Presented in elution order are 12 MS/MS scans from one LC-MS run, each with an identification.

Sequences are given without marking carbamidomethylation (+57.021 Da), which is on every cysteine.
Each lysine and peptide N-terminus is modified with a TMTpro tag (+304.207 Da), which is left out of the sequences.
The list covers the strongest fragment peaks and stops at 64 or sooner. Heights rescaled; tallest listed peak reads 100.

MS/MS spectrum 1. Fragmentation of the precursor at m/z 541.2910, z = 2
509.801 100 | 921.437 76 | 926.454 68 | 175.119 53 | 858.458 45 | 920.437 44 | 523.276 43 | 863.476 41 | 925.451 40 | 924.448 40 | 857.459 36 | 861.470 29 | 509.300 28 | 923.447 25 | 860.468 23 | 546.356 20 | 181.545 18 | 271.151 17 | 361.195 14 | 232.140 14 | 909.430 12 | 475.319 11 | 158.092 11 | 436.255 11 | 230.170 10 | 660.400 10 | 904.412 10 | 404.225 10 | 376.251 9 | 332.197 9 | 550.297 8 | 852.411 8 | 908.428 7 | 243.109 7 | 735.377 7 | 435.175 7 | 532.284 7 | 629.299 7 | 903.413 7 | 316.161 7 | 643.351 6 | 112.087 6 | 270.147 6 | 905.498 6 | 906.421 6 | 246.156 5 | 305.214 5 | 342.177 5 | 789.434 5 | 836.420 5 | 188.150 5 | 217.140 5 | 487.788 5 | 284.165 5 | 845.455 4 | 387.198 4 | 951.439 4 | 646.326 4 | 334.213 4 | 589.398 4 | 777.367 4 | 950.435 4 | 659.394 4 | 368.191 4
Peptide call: MNQGTAR (90%)
Theoretical neutral mass: 1080.5671 Da
Cleavages seen: 6 of 6
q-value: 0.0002
Measured neutral mass: 1080.567 Da
What each peak is: 175.119 -> y1; 158.092 -> y1-NH3; 436.255 -> b1; 404.225 -> y4; 550.297 -> b2; 735.377 -> b4; 532.284 -> y5; 629.299 -> y6-NH3; 112.087 -> immonium R-NH3; 246.156 -> y2; 305.214 -> cleaved tag; 836.420 -> b5; 387.198 -> y4-NH3; 646.326 -> y6

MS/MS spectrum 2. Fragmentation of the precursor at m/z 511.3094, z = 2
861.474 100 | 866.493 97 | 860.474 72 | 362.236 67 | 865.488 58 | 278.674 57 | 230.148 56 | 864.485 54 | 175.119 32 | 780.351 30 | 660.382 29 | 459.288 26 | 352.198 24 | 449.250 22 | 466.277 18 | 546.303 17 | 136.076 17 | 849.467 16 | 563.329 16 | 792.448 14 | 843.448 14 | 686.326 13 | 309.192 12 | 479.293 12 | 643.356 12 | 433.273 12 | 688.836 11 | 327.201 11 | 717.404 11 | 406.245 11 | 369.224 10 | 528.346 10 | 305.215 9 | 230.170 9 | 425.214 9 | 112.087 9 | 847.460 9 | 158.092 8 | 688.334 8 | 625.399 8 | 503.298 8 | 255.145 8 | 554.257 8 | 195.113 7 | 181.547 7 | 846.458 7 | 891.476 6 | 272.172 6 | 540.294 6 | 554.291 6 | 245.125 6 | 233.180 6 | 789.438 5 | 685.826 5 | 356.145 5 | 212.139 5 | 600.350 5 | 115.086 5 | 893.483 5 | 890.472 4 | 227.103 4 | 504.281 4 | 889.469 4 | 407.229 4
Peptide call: GPPPPPR (99%)
Theoretical neutral mass: 1020.6041 Da
Cleavages seen: 6 of 6
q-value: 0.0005
Measured neutral mass: 1020.604 Da
What each peak is: 362.236 -> b1; 175.119 -> y1; 660.382 -> y6; 459.288 -> b2; 352.198 -> y3-NH3; 449.250 -> y4-NH3; 466.277 -> y4; 546.303 -> y5-NH3; 563.329 -> y5; 643.356 -> y6-NH3; 369.224 -> y3; 528.346 -> a3; 305.215 -> cleaved tag; 112.087 -> immonium R-NH3; 158.092 -> y1-NH3; 255.145 -> y2-NH3; 272.172 -> y2

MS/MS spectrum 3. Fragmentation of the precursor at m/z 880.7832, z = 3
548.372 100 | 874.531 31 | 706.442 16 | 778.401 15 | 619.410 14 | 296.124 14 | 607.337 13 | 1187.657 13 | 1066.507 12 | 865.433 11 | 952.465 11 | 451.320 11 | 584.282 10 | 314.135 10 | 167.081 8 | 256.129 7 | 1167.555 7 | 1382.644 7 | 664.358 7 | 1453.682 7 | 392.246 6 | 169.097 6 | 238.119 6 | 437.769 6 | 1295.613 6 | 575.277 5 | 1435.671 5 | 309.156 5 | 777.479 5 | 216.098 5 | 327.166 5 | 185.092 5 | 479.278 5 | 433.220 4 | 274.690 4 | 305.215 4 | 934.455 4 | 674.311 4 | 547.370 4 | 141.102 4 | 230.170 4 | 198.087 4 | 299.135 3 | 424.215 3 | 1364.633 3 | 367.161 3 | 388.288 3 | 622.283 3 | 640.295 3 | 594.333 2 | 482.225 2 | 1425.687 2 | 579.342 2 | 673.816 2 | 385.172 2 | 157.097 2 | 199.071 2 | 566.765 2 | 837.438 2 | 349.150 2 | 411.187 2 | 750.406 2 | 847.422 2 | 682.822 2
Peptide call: SSQGNSSNTQSAPSEPASAPK (99%)
Theoretical neutral mass: 2639.3284 Da
Cleavages seen: 18 of 20
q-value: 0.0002
From protein: Protein kinase C binding protein 1 (Zmynd8, Q80Y82)
Measured neutral mass: 2639.328 Da
What each peak is: 548.372 -> y2; 874.531 -> y6; 706.442 -> y4; 778.401 -> b5; 619.410 -> y3; 296.124 -> internal PSE-H2O; 607.337 -> b3; 1187.657 -> y9; 1066.507 -> b8; 865.433 -> b6; 952.465 -> b7; 451.320 -> y1; 314.135 -> internal PSE; 167.081 -> internal PS-H2O; 256.129 -> internal SAP; 1167.555 -> b9; 1382.644 -> b11; 664.358 -> b4; 1453.682 -> b12; 392.246 -> b1; 169.097 -> internal AP; 238.119 -> internal SAP-H2O; 437.769 -> y6 2+; 1295.613 -> b10; 1435.671 -> b12-H2O; 777.479 -> y5; 216.098 -> internal SQ; 327.166 -> internal PASA; 185.092 -> internal PS; 479.278 -> b2; 274.690 -> y2 2+; 305.215 -> cleaved tag; 934.455 -> b7-H2O; 141.102 -> internal AP-CO; 198.087 -> internal SQ-H2O; 1364.633 -> b11-H2O; 594.333 -> y9 2+; 482.225 -> internal PSEPA; 1425.687 -> a12; 579.342 -> a3; 385.172 -> internal APSE; 157.097 -> internal PS-CO; 837.438 -> a6; 411.187 -> internal PSEP; 750.406 -> a5; 847.422 -> b6-H2O

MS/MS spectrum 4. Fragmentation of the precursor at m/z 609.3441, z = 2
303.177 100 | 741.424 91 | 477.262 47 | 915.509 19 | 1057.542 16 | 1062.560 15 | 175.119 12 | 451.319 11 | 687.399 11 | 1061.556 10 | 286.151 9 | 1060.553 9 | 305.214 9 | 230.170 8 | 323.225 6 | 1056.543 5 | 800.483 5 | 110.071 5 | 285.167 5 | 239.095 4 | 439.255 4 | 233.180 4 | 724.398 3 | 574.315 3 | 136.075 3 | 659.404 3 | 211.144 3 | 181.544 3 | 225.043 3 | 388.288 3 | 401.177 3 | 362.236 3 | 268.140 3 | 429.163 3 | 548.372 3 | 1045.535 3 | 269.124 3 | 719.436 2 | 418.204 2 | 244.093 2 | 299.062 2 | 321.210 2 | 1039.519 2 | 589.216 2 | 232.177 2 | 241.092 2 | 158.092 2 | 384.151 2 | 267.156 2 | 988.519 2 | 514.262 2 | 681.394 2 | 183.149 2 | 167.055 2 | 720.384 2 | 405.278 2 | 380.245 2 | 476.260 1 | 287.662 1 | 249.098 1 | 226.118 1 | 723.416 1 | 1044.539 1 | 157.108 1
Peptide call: GDPLLDQR (99%)
Theoretical neutral mass: 1216.6736 Da
Cleavages seen: 7 of 7
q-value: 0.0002
From protein: U5 small nuclear ribonucleoprotein 200 kDa helicase (Snrnp200, Q6P4T2)
Measured neutral mass: 1216.674 Da
What each peak is: 303.177 -> y2; 741.424 -> y6; 477.262 -> b2; 915.509 -> b6; 175.119 -> y1; 687.399 -> b4; 286.151 -> y2-NH3; 305.214 -> cleaved tag; 800.483 -> b5; 285.167 -> y2-H2O; 439.255 -> internal DPLL; 724.398 -> y6-NH3; 574.315 -> b3; 659.404 -> a4; 211.144 -> internal PL; 401.177 -> y3-NH3; 362.236 -> b1; 418.204 -> y3; 244.093 -> internal DQ; 158.092 -> y1-NH3; 514.262 -> y4-NH3; 183.149 -> internal PL-CO; 723.416 -> y6-H2O; 157.108 -> y1-H2O

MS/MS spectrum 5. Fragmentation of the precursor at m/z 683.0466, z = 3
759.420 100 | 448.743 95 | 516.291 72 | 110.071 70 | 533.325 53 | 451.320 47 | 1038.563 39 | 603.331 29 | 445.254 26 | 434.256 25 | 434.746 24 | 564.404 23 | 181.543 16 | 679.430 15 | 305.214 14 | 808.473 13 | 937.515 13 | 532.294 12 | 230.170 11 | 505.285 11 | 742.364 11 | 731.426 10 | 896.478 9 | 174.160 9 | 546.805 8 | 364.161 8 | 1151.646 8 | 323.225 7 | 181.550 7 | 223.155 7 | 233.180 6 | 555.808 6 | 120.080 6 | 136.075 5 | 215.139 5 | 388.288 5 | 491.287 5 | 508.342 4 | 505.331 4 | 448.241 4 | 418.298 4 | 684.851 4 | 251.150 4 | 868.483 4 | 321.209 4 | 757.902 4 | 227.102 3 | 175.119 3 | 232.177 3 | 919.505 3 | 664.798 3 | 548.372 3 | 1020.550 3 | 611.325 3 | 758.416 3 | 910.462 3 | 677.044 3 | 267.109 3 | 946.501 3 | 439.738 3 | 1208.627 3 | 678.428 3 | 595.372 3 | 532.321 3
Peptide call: EVPEHITEEDLK (99%)
Theoretical neutral mass: 2046.1130 Da
Cleavages seen: 10 of 11
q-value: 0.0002
From protein: tRNA methyltransferase 10 homolog C (Trmt10c, Q3UFY8)
Measured neutral mass: 2046.118 Da
What each peak is: 759.420 -> b4; 448.743 -> b5 2+; 110.071 -> immonium H; 533.325 -> b2; 451.320 -> y1; 1038.563 -> y6; 434.256 -> b1; 564.404 -> y2; 679.430 -> y3; 305.214 -> cleaved tag; 808.473 -> y4; 937.515 -> y5; 505.285 -> b6 2+; 742.364 -> b10 2+; 731.426 -> a4; 896.478 -> b5; 546.805 -> b7-H2O 2+; 364.161 -> internal PEH; 1151.646 -> y7; 223.155 -> internal HI-CO; 555.808 -> b7 2+; 215.139 -> internal IT; 505.331 -> a2; 684.851 -> b9 2+; 251.150 -> internal HI; 868.483 -> a5; 757.902 -> y10 2+; 227.102 -> internal PE; 919.505 -> y5-H2O; 1020.550 -> y6-H2O; 611.325 -> b8-H2O 2+; 677.044 -> precursor-H2O 3+; 267.109 -> internal EH; 439.738 -> b5-H2O 2+

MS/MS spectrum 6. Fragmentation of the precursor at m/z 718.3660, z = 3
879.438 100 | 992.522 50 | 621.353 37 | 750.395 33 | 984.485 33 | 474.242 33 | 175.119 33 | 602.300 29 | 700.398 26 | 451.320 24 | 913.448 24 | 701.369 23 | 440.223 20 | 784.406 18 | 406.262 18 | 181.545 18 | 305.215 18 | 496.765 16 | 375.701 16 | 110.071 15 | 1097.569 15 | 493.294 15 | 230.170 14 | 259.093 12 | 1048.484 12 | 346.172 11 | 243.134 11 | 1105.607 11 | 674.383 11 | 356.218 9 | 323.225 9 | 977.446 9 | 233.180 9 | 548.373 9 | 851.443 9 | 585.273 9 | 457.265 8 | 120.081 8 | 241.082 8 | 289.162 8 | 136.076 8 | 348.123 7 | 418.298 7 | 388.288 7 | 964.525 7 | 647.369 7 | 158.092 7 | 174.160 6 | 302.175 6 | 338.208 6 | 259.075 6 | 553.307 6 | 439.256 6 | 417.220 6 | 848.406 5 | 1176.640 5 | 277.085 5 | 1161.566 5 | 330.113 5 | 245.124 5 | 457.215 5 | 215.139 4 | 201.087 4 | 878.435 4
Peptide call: TSQEELLAEM[Oxidation]VQGQNR (99%)
Theoretical neutral mass: 2152.0755 Da
Cleavages seen: 15 of 15
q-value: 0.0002
From protein: Zinc finger CCCH domain-containing protein 14 (Zc3h14, Q8BJ05)
Measured neutral mass: 2152.076 Da
What each peak is: 879.438 -> b5; 992.522 -> b6; 621.353 -> b3; 750.395 -> b4; 984.485 -> y9-CH4SO; 474.242 -> y4; 175.119 -> y1; 602.300 -> y5; 913.448 -> y8-CH4SO; 701.369 -> y6; 784.406 -> y7-CH4SO; 406.262 -> b1; 305.215 -> cleaved tag; 1097.569 -> y10-CH4SO; 493.294 -> b2; 259.093 -> internal EE; 1048.484 -> y9; 243.134 -> internal EL; 1105.607 -> b7; 356.218 -> internal ELL; 977.446 -> y8; 851.443 -> a5; 585.273 -> y5-NH3; 241.082 -> internal EE-H2O; 289.162 -> y2; 348.123 -> internal AEM[Oxidation]; 964.525 -> a6; 158.092 -> y1-NH3; 338.208 -> internal ELL-H2O; 259.075 -> internal EM[Oxidation]-H2O; 417.220 -> y3; 848.406 -> y7; 1176.640 -> b8; 277.085 -> internal EM[Oxidation]; 1161.566 -> y10; 330.113 -> internal AEM[Oxidation]-H2O; 457.215 -> y4-NH3; 215.139 -> internal EL-CO; 201.087 -> internal AE

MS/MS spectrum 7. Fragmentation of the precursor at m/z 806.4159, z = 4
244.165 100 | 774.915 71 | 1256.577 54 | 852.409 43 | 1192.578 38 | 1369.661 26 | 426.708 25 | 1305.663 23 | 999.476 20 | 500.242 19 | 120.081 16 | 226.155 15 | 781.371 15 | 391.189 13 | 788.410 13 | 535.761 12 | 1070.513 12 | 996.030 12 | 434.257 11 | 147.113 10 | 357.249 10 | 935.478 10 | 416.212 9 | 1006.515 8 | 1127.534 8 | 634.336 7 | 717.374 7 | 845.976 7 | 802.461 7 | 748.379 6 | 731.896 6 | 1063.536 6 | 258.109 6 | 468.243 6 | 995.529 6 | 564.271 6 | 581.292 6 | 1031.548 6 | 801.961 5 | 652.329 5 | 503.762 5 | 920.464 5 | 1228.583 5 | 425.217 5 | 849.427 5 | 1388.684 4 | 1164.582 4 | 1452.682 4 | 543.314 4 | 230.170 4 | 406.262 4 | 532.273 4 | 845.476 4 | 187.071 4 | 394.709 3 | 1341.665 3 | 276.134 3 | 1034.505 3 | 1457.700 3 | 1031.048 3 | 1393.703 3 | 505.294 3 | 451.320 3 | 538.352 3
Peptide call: EAENTANQAGNESPVQELRQDVSK (90%)
Theoretical neutral mass: 3221.6410 Da
Cleavages seen: 13 of 23
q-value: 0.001
From protein: WD repeat-containing protein 44 (Wdr44, Q6NVE8)
Measured neutral mass: 3221.634 Da
What each peak is: 996.030 -> y15 2+ isotope; 434.257 -> b1; 1006.515 -> a7; 634.336 -> b3; 845.976 -> y12 2+ isotope; 802.461 -> y11 2+ isotope; 748.379 -> b4; 995.529 -> y15 2+; 1031.548 -> y16 2+ isotope; 801.961 -> y11 2+; 920.464 -> b6; 849.427 -> b5; 406.262 -> a1; 845.476 -> y12 2+; 1034.505 -> b7; 1031.048 -> y16 2+; 505.294 -> b2; 451.320 -> y1; 538.352 -> y2

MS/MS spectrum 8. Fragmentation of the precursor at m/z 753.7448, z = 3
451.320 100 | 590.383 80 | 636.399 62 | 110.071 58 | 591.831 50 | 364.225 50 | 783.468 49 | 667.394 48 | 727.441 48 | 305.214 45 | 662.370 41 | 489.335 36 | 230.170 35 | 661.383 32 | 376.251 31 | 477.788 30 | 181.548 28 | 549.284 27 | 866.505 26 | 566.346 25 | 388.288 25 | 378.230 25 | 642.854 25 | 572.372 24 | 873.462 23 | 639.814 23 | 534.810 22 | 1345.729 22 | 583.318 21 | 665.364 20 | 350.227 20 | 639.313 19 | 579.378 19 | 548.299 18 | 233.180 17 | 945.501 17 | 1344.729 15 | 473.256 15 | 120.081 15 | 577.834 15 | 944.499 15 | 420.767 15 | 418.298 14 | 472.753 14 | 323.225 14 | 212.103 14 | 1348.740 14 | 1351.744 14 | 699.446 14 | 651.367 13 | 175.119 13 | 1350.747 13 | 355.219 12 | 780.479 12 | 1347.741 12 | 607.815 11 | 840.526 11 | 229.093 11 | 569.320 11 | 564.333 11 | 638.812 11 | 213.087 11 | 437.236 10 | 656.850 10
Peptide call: AITHLNNNFM[Oxidation]FGQK (99%)
Theoretical neutral mass: 2258.2127 Da
Cleavages seen: 13 of 13
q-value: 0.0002
From protein: Heterogeneous nuclear ribonucleoprotein L (Hnrnpl, Q8R081)
Measured neutral mass: 2258.213 Da
What each peak is: 451.320 -> y1; 590.383 -> b3; 636.399 -> y3; 110.071 -> immonium H; 591.831 -> b8 2+; 364.225 -> b4 2+; 783.468 -> y4; 727.441 -> b4; 305.214 -> cleaved tag; 489.335 -> b2; 376.251 -> b1; 477.788 -> b6 2+; 866.505 -> y5-CH4SO; 572.372 -> b3-H2O; 534.810 -> b7 2+; 583.318 -> b8-NH3 2+; 665.364 -> b9 2+; 579.378 -> y2; 120.081 -> immonium F; 420.767 -> b5 2+; 699.446 -> a4; 355.219 -> b4-H2O 2+; 840.526 -> b5; 229.093 -> internal NN; 656.850 -> b9-NH3 2+

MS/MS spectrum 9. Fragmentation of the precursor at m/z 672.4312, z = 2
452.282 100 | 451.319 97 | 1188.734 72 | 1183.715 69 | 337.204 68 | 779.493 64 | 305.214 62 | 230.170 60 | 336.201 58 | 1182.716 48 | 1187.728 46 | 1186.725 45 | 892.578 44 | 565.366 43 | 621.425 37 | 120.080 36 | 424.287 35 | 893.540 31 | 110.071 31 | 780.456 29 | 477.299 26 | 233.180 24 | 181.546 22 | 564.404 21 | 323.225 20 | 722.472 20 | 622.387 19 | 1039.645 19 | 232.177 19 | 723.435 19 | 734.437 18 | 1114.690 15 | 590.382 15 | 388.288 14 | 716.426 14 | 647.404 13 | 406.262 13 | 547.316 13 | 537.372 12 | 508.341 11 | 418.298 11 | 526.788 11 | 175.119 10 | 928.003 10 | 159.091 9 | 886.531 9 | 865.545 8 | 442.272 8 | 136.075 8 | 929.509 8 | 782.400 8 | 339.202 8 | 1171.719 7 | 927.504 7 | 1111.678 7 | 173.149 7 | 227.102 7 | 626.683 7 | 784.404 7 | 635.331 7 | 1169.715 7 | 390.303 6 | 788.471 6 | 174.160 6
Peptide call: FIGTGIK (99%)
Theoretical neutral mass: 1342.8470 Da
Cleavages seen: 6 of 6
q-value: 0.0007
From protein: Autophagy-related protein 2 homolog B (Atg2b, Q80XK6)
Measured neutral mass: 1342.848 Da
What each peak is: 452.282 -> b1; 451.319 -> y1; 779.493 -> y5; 305.214 -> cleaved tag; 892.578 -> y6; 565.366 -> b2; 621.425 -> y3; 120.080 -> immonium F; 424.287 -> a1; 893.540 -> b6; 780.456 -> b5; 564.404 -> y2; 722.472 -> y4; 622.387 -> b3; 723.435 -> b4; 537.372 -> a2; 865.545 -> a6

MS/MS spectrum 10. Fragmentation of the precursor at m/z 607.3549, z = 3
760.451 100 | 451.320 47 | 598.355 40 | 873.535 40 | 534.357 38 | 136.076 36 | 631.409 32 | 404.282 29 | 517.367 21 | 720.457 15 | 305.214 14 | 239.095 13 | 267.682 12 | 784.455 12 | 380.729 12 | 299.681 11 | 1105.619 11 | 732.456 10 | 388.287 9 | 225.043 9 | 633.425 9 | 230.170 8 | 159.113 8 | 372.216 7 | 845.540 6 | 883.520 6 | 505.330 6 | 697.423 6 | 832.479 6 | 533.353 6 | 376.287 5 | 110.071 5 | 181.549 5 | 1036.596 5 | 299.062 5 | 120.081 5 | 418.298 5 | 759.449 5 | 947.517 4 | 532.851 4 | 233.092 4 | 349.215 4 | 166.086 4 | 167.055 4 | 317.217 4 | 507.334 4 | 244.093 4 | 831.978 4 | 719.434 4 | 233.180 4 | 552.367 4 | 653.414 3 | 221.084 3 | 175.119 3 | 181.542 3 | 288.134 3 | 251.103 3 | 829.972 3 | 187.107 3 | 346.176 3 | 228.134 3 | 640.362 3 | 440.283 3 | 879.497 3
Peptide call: VLNELYSVM[Oxidation]K (99%)
Theoretical neutral mass: 1819.0411 Da
Cleavages seen: 9 of 9
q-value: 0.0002
From protein: SLIT-ROBO Rho GTPase-activating protein 2 (Srgap2, Q91Z67)
Measured neutral mass: 1819.043 Da
What each peak is: 760.451 -> b4; 451.320 -> y1; 598.355 -> y2; 873.535 -> b5; 534.357 -> y2-CH4SO; 136.076 -> immonium Y; 631.409 -> b3; 404.282 -> b1; 517.367 -> b2; 720.457 -> y4-CH4SO; 305.214 -> cleaved tag; 267.682 -> y2-CH4SO 2+; 784.455 -> y4; 299.681 -> y2 2+; 1105.619 -> b7-H2O; 732.456 -> a4; 633.425 -> y3-CH4SO; 159.113 -> internal SV-CO; 845.540 -> a5; 883.520 -> y5-CH4SO; 697.423 -> y3; 376.287 -> a1; 1036.596 -> b6; 947.517 -> y5; 233.092 -> internal YS-H2O; 349.215 -> y3 2+; 317.217 -> y3-CH4SO 2+; 244.093 -> internal NE; 251.103 -> internal YS; 187.107 -> internal SV; 228.134 -> internal LN

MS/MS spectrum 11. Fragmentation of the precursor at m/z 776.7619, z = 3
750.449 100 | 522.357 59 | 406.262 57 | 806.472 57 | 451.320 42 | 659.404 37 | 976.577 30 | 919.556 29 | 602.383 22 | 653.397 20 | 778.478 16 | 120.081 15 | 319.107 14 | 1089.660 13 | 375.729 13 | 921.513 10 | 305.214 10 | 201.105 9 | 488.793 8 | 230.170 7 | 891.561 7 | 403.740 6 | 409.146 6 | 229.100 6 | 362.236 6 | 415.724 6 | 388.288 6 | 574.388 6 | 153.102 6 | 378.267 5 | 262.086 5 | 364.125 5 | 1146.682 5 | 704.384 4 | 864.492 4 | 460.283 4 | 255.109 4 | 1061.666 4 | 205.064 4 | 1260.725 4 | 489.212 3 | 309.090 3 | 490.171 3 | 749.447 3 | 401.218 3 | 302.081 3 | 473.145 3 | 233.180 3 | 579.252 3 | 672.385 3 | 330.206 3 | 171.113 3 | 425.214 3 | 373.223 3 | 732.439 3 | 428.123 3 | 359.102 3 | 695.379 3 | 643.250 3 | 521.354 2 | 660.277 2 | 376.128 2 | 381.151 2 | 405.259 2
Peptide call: TPVGFIGLGNM[Oxidation]GNPMAK (99%)
Theoretical neutral mass: 2327.2627 Da
Cleavages seen: 15 of 16
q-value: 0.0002
From protein: 3-hydroxyisobutyrate dehydrogenase, mitochondrial (Hibadh, Q99L13)
Measured neutral mass: 2327.264 Da
What each peak is: 750.449 -> y4; 522.357 -> y2; 406.262 -> b1; 806.472 -> b5; 451.320 -> y1; 659.404 -> b4; 976.577 -> b7; 919.556 -> b6; 602.383 -> b3; 653.397 -> y3; 778.478 -> a5; 120.081 -> immonium F; 319.107 -> internal GNM[Oxidation]; 1089.660 -> b8; 375.729 -> y4 2+; 921.513 -> y6; 305.214 -> cleaved tag; 201.105 -> internal PM-CO; 891.561 -> a6; 229.100 -> internal PM; 574.388 -> a3; 378.267 -> a1; 262.086 -> internal NM[Oxidation]; 1146.682 -> b9; 864.492 -> y5; 1061.666 -> a8; 205.064 -> internal M[Oxidation]G; 1260.725 -> b10; 401.218 -> internal PVGF; 171.113 -> internal IG; 732.439 -> y4-H2O; 376.128 -> internal GNM[Oxidation]G

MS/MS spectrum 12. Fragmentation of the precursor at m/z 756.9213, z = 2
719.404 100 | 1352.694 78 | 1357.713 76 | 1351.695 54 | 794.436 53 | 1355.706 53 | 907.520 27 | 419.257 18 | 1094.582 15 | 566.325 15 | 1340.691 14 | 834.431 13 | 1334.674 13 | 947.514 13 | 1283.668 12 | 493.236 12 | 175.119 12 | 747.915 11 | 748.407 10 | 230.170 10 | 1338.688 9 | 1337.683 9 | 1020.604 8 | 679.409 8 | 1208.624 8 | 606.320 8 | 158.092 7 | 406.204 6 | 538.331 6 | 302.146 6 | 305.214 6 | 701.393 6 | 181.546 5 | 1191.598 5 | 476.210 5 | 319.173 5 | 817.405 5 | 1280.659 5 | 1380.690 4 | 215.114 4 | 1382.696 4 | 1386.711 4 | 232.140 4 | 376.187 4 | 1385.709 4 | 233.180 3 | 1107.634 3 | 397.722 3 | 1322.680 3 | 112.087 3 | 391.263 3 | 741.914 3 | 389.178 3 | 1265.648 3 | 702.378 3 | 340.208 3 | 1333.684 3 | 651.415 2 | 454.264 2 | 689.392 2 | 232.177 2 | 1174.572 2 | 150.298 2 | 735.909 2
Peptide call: NFLDLISSSGR (99%)
Theoretical neutral mass: 1511.8268 Da
Cleavages seen: 10 of 10
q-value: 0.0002
From protein: Ras GTPase-activating protein 3 (Rasa3, Q60790)
Measured neutral mass: 1511.828 Da
What each peak is: 719.404 -> y7; 794.436 -> b4; 907.520 -> b5; 419.257 -> b1; 1094.582 -> y10; 566.325 -> b2; 834.431 -> y8; 947.514 -> y9; 493.236 -> y5; 175.119 -> y1; 747.915 -> precursor-H2O 2+; 748.407 -> precursor-NH3 2+; 1020.604 -> b6; 679.409 -> b3; 606.320 -> y6; 158.092 -> y1-NH3; 406.204 -> y4; 538.331 -> a2; 302.146 -> y3-NH3; 305.214 -> cleaved tag; 701.393 -> y7-H2O; 476.210 -> y5-NH3; 319.173 -> y3; 817.405 -> y8-NH3; 215.114 -> y2-NH3; 232.140 -> y2; 376.187 -> internal FLD; 1107.634 -> b7; 112.087 -> immonium R-NH3; 391.263 -> a1; 389.178 -> y4-NH3; 702.378 -> y7-NH3; 651.415 -> a3

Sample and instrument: In terms of species, the sample is from Mus musculus. Sample details: material: cerebellum; tmt mix: wild type and Fmr1 knockout. Proteins were cut into peptides with trypsin. Note that the data were acquired on Orbitrap Eclipse with HCD fragmentation.